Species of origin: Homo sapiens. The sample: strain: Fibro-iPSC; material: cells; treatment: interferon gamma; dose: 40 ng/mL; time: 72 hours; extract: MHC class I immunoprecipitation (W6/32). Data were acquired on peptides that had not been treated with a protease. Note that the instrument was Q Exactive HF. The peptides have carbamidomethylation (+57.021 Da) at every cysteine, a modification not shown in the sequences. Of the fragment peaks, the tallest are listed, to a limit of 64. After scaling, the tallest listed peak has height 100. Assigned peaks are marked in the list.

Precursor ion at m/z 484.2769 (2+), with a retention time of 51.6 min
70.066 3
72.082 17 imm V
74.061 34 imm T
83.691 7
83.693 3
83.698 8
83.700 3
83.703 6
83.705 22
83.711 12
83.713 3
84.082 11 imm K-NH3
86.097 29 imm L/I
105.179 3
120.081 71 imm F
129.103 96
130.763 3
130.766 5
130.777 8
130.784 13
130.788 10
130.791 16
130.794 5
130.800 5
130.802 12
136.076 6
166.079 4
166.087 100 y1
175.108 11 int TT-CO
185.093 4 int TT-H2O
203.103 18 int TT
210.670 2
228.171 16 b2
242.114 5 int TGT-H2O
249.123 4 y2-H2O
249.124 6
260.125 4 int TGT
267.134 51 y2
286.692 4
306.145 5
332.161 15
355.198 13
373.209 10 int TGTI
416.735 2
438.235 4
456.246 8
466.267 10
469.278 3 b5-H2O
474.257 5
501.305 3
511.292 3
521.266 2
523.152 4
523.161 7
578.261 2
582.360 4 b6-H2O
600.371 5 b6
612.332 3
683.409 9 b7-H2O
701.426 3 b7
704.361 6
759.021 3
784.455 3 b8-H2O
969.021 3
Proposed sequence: VKTGTITTF - very strong
Precursor error: +0.7 ppm
Matched intensity: 53%
Bond coverage: 4 of 8
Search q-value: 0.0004
From protein: Elongation factor 2 (EEF2, P13639)
Species: Homo sapiens
Precursor neutral mass: 966.539 Da